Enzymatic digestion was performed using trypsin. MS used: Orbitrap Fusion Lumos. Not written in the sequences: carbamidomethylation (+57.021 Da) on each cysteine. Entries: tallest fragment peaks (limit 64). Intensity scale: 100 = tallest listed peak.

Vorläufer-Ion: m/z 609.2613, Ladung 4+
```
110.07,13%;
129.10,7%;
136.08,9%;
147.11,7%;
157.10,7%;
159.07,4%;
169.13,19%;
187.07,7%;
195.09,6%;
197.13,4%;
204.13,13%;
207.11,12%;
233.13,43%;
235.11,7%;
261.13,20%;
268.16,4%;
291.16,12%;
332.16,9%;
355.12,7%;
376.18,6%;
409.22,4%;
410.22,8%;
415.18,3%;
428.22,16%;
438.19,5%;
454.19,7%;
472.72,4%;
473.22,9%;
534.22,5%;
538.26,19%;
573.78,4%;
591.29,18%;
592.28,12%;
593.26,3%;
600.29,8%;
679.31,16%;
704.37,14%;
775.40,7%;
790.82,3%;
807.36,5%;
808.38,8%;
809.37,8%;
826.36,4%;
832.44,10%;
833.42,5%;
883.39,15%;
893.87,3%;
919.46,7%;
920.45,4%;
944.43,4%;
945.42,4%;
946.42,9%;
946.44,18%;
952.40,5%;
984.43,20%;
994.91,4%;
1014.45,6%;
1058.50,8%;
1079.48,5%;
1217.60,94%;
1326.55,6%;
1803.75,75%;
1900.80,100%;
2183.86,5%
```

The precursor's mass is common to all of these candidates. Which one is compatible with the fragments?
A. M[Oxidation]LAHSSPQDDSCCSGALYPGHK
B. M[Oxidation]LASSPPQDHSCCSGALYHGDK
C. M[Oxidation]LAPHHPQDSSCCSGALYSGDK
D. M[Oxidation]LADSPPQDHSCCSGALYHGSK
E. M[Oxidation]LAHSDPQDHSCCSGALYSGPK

Candidate D.

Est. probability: 99%
Fragment ions:
147.11	y1
291.16	y3
428.22	y4
591.29	y5
704.37	y6
775.40	y7
832.44	y8
919.46	y9
1079.48	y10
1326.55	y12
1803.75	y16
1900.80	y17
261.13	b2
332.16	b3
534.22	b5
129.10	y1-H2O
410.22	y4-H2O
893.87	y16-NH3++
197.13	b2-CH4SO
268.16	b3-CH4SO
994.91	b18-H2O++
2183.86	b20-NH3
233.13	a2
593.26	parent-CH4SO++++
159.07	internal AD-CO
187.07	internal AD
195.09	internal HG
438.19	internal PPQD
110.07	immonium H
136.08	immonium Y